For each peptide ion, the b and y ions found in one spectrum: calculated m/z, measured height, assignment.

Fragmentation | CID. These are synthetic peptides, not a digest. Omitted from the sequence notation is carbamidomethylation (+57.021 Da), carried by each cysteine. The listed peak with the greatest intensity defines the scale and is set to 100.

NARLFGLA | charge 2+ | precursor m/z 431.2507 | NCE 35
186.087 3 b2
203.139 6 y2
260.160 9 y3
301.674 1 b5²⁺
330.185 3 b6²⁺
338.711 1 y6²⁺
342.188 3 b3
374.229 7 y7²⁺
386.727 100 b7²⁺
407.229 8 y4
455.272 6 b4
520.313 3 y5
602.341 19 b5
659.362 9 b6
676.414 8 y6
747.451 1 y7
772.446 12 b7

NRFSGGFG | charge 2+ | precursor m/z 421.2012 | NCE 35
223.108 10 y2
271.151 9 b2
280.129 2 y3
337.151 5 y4
383.685 100 b7²⁺
505.252 9 b4
562.273 5 b5
571.251 9 y6
619.295 23 b6
766.363 3 b7

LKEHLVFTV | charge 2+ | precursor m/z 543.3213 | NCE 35
219.134 18 y2
242.186 5 b2
360.724 2 b6²⁺
366.202 15 y3
371.229 3 b3
434.258 16 b7²⁺
465.271 3 y4
484.782 100 b8²⁺
486.779 1 y8²⁺
508.288 7 b4
578.355 1 y5
621.372 14 b5
715.414 5 y6
720.440 46 b6
844.456 2 y7
867.509 31 b7
968.556 5 b8

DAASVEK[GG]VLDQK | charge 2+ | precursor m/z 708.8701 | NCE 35
258.108 41 b3
275.171 51 y2
345.140 8 b4
390.198 73 y3
408.198 1 b7²⁺
444.209 4 b5
487.269 2 y7²⁺
503.282 47 y4
536.803 7 y8²⁺
571.788 4 b10²⁺
573.251 7 b6
580.320 39 y9²⁺
602.351 36 y5
615.838 37 y10²⁺
651.357 13 y11²⁺
815.389 17 b7
844.489 33 y6
914.458 27 b8
973.531 69 y7
1027.542 81 b9
1072.600 22 y8
1142.569 100 b10
1159.632 15 y9
1230.669 2 y10
1270.627 11 b11

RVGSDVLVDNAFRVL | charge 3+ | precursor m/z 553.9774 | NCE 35
200.619 1 b4²⁺
231.170 18 y2
258.132 4 b5²⁺
307.666 3 b6²⁺
313.198 4 b3
360.214 4 y6²⁺
364.208 37 b7²⁺
387.271 18 y3
400.230 6 b4
413.743 100 b8²⁺
417.727 37 y7²⁺
467.261 57 y8²⁺
471.256 24 b9²⁺
515.257 30 b5
523.803 24 y9²⁺
528.278 40 b10²⁺
534.340 52 y4
563.796 34 b11²⁺
573.338 6 y10²⁺
605.377 21 y5
614.326 27 b6
630.851 3 y11²⁺
637.330 19 b12²⁺
674.367 7 y12²⁺
702.878 16 y13²⁺
715.381 54 b13²⁺
719.420 4 y6
727.410 84 b7
752.412 7 y14²⁺
764.915 90 b14²⁺
826.478 27 b8
834.447 69 y7
933.515 12 y8
941.505 1 b9

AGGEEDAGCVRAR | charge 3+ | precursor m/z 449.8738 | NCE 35
129.066 2 b2
186.087 3 b3
315.130 9 b4
331.182 2 y5²⁺
359.693 11 y6²⁺
395.211 16 y7²⁺
444.173 13 b5
452.725 1 y8²⁺
517.246 75 y9²⁺
559.199 4 b6
581.767 17 y10²⁺
610.278 100 y11²⁺
630.237 6 b7
638.789 58 y12²⁺

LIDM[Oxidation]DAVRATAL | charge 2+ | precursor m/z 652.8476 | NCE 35
203.139 9 y2
227.175 6 b2
304.187 6 y3
342.202 6 b3
375.224 6 y4
408.732 3 y8²⁺
465.739 24 b8²⁺
489.238 12 b4
501.258 27 b9²⁺
531.325 61 y5
539.763 21 y10²⁺
551.782 100 b10²⁺
587.300 94 b11²⁺
596.306 12 y11²⁺
604.265 36 b5
630.393 45 y6
675.302 9 b6
701.430 9 y7
774.370 36 b7
816.457 9 y8
930.471 21 b8
963.493 6 y9
1001.508 24 b9
1078.520 36 y10
1102.556 36 b10
1173.593 6 b11

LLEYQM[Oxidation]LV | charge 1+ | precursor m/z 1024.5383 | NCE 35
356.218 2 b3
378.206 3 y3
506.264 4 y4
519.281 4 b4
647.340 8 b5
669.328 18 y5
794.375 38 b6
798.370 8 y6
907.459 100 b7
911.454 1 y7

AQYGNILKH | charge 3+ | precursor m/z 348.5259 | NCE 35
156.077 2 y1
200.103 13 b2
341.206 6 y6²⁺
422.737 100 y7²⁺
486.767 3 y8²⁺

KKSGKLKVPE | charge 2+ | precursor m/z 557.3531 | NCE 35
245.113 72 y2
257.197 8 b2
344.182 13 y3
429.258 3 y8²⁺
435.300 6 b8²⁺
472.277 5 y4
483.827 10 b9²⁺
493.306 65 y9²⁺
529.346 14 b5
642.430 4 b6
770.477 20 y7
857.509 25 y8
869.593 100 b8
966.646 3 b9
985.604 9 y9